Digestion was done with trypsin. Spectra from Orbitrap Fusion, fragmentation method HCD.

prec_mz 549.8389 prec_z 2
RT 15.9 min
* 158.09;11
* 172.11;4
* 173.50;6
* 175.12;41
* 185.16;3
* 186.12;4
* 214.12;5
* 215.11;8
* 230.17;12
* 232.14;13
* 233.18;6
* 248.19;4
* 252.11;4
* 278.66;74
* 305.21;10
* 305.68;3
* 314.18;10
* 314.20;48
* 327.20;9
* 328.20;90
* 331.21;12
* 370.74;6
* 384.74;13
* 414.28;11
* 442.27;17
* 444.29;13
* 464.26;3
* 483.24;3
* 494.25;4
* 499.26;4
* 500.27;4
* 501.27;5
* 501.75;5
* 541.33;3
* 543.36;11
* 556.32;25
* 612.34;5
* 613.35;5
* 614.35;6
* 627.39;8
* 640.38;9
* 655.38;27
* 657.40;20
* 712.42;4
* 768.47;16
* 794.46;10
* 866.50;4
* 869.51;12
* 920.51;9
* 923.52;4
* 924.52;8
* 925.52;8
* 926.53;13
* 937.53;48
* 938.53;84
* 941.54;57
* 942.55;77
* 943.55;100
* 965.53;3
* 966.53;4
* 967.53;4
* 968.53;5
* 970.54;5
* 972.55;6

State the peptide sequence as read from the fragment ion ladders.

Precursor (2+) at m/z 549.8389: neutral mass 1097.663 Da.

y fragments, read from the C-terminus, starting with one water and one proton (19.018):
y1 175.12: +156.10 = R
y2 232.14: +57.02 = G
y3 331.21: +99.07 = V
y4 444.29: +113.08 = L/I
y5 543.36: +99.07 = V
y6 657.40: +114.04 = N
Beyond the last y ion, up to the whole peptide (MH+): 441.27 = H with the terminal +304.21

For the b series, read from the N-terminus and start from a proton (1.007):
b1 442.27: +441.26 = H with the terminal +304.21
b2 556.32: +114.05 = N
b3 655.38: +99.06 = V
b4 768.47: +113.09 = L/I
Remainder from the last b ion to MH+ minus water: 312.19 = a mass that would fit R + R

The spectrum matches [TMTpro]-HNVIVGR, whose calculated mass is 1097.663 Da. Telling L from I takes more than these masses.

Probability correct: 0.99
Fragment assignments: y_1-NH3 = 158.09, y_1 = 175.12, y_2-NH3 = 215.11, y_2 = 232.14, tag ion = 305.21, y_3-NH3 = 314.18, int(NVI) = 327.20, y_3 = 331.21, b_4^2+ = 384.74, a_1 = 414.28, b_1 = 442.27, y_4 = 444.29, p-NH3^2+ = 541.33, y_5 = 543.36, b_2 = 556.32, a_3 = 627.39, y_6-NH3 = 640.38, b_3 = 655.38, y_6 = 657.40, b_4 = 768.47